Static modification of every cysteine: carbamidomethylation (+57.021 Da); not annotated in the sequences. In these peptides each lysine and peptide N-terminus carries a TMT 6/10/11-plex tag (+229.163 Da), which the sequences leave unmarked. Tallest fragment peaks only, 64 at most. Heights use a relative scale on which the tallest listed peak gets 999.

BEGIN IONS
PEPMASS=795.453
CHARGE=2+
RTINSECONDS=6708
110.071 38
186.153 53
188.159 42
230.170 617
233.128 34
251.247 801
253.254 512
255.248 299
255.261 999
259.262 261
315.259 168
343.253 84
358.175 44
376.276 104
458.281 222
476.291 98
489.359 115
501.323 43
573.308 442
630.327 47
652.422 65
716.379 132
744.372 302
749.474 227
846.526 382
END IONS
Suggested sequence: IDN(+0.98)GNPPYLK, 99%
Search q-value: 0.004
Precursor neutral mass: 1588.891 Da
Assigned peaks: 376.276 [y1+ +K], 489.359 [y2+ +L], 652.422 [y3+ +Y], 749.474 [y4+ +P], 846.526 [y5+ +P], 343.253 [b1+ +I], 458.281 [b2+ +D], 573.308 [b3+ +N(+0.98)], 630.327 [b4+ +G], 744.372 [b5+ +N], 315.259 [a1+], 716.379 [a5+], 358.175 [int(PPY)], 230.170 [tag ion]

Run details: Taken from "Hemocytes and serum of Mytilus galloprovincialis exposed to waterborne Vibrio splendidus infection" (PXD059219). Organism of origin: Mytilus galloprovincialis. Sample details: run type: fraction series; material: hemocytes; tmt mix: 5 control and 5 Vibrio splendidus infected pools; fraction: high pH fraction 4. Digested with trypsin. Instrument: LTQ Orbitrap Elite.